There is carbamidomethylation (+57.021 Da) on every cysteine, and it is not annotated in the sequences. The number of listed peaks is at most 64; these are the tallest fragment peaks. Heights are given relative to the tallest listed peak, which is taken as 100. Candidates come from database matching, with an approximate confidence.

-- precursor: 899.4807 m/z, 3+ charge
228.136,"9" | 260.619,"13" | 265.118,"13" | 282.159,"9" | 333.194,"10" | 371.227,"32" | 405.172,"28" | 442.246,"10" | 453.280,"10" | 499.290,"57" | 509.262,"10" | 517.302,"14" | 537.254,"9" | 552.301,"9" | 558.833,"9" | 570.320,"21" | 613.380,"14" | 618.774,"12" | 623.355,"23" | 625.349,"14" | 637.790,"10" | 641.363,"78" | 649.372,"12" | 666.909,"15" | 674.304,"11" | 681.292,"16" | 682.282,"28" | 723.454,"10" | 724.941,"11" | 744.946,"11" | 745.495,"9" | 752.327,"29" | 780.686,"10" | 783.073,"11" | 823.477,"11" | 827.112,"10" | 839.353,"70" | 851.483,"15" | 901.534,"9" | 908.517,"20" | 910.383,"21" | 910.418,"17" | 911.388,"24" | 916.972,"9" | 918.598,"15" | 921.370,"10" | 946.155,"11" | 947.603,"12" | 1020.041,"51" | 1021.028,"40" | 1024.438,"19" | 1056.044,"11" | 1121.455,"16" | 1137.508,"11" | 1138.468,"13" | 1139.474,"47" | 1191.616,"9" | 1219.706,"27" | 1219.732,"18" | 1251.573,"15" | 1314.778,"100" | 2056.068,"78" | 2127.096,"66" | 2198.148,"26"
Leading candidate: SLVAQAAPLGPLTLLINNASAFEDDR
Match probability: 0.99
Molecular formula: C119H194N32O39 | Calculated mass: 2695.4181 Da | Mass error: +0.8 ppm | Intensity explained: 62% | Cleavages seen: 15 of 25 | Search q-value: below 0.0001 | Protein: SDR pteridine reductase (CCNA_00422, A0A0H3C5D6) | Protein positions: 71-96 | Precursor neutral mass: 2695.420 Da
Fragment matches: b14-H2O+ (1314.778), y19+ (2056.068), b7+ (641.363), y7+ (839.353), y20+ (2127.096), b5+ (499.290), y19-NH3++ (1020.041), b4+ (371.227), y6+ (752.327), y3+ (405.172), b13+ (1219.706), y21+ (2198.148), y8+ M+1 (911.388), b7-H2O+ (623.355), y8+ (910.383), b6+ (570.320), b10+ (908.517), y9+ (1024.438), y10-NH3+ (1121.455), y5+ (681.292), b9+ (851.483), y11+ (1251.573), y10+ (1138.468), y12-NH3++ (674.304), int IN (228.136)

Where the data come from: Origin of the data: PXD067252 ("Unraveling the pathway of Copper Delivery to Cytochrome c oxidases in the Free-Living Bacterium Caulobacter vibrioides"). Sample source (organism): Caulobacter vibrioides NA1000. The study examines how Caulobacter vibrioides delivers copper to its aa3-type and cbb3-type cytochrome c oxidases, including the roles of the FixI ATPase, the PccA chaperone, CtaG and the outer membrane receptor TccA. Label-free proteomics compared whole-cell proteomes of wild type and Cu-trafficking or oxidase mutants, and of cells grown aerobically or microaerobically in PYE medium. Experimental condition: strain: NA1000; material: whole cells. Proteolysis was carried out with trypsin. Spectra from timsTOF Pro.